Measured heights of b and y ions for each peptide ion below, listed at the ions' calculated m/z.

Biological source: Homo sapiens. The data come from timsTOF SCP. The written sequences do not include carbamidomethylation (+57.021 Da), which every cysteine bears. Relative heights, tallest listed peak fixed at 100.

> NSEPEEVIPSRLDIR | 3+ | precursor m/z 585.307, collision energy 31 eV
202.082 76 b2
288.203 68 y2
331.125 48 b3
403.230 55 y3
485.296 100 y8 2+
599.351 57 y10 2+
663.872 90 y11 2+
712.399 41 y12 2+
776.920 34 y13 2+

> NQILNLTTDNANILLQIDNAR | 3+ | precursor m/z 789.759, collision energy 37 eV
243.109 60 b2
246.156 52 y2
356.193 17 b3
358.688 96 y6 2+
360.199 48 y3
415.230 41 y7 2+
469.277 49 b4
475.226 41 y4
583.320 54 b5
585.336 70 y10 2+
588.310 54 y5
696.404 51 b6
716.369 61 y6
797.452 34 b7
829.453 100 y7
942.537 47 y8
1312.649 43 b12

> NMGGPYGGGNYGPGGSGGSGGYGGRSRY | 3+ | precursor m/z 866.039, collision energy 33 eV
303.112 16 b3
360.134 50 b4
457.186 51 b5
620.250 52 b6
677.271 81 b7
687.811 7 y15 2+
734.293 29 b8
764.848 48 y17 2+
846.380 83 y18 2+
903.401 74 y19 2+
905.357 37 b10
960.423 83 y21 2+
988.933 86 y22 2+
1068.420 40 b11
1118.991 100 y24 2+
1147.502 50 y25 2+
1176.013 59 y26 2+
1336.537 7 b15

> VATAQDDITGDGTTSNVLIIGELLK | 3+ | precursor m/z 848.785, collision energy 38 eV
260.197 51 y2
272.160 20 b3
343.198 37 b4
373.281 30 y3
449.802 56 y8 2+
471.256 100 b5
499.336 23 y9 2+
502.324 52 y4
559.345 96 y5
586.283 30 b6
599.874 63 y11 2+
672.429 63 y6
701.310 69 b7
785.513 49 y7
814.394 52 b8
865.980 47 y17 2+
898.597 75 y8
915.442 62 b9
972.463 11 b10
997.666 19 y9
1087.490 26 b11
1111.708 20 y10
1144.512 27 b12
1198.741 16 y11
1245.559 36 b13

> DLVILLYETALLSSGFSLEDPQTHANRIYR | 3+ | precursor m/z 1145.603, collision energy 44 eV
229.118 27 b2
328.187 72 b3
441.271 54 b4
465.257 34 y7 2+
554.355 100 b5
628.336 57 y10 2+
667.439 97 b6
685.850 34 y11 2+
750.371 32 y12 2+
792.448 19 y6
806.913 31 y13 2+
830.502 56 b7
850.429 34 y14 2+
952.474 44 y16 2+
959.545 45 b8
1039.506 32 y18 2+
1060.593 16 b9
1096.048 35 y19 2+
1131.630 7 b10
1152.590 38 y20 2+
1188.109 20 y21 2+
1238.633 20 y22 2+
1244.714 25 b11
1255.665 20 y10
1303.154 35 y23 2+
1384.686 21 y24 2+

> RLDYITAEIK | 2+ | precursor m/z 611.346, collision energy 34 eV
260.197 46 y2
548.283 87 b4
561.324 81 y5
661.367 73 b5
762.414 20 b6
833.452 100 b7
962.494 84 b8
1075.578 11 b9

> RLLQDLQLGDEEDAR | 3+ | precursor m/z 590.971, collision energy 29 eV
246.156 47 y2
434.256 70 b7 2+
490.226 24 y4
490.798 59 b8 2+
511.335 78 b4
516.733 68 y9 2+
519.309 74 b9 2+
573.275 9 y10 2+
619.268 41 y5
626.362 100 b5
734.295 37 y6
739.446 66 b6
763.378 40 b13 2+
791.317 72 y7
867.505 61 b7
904.401 77 y8
1032.459 70 y9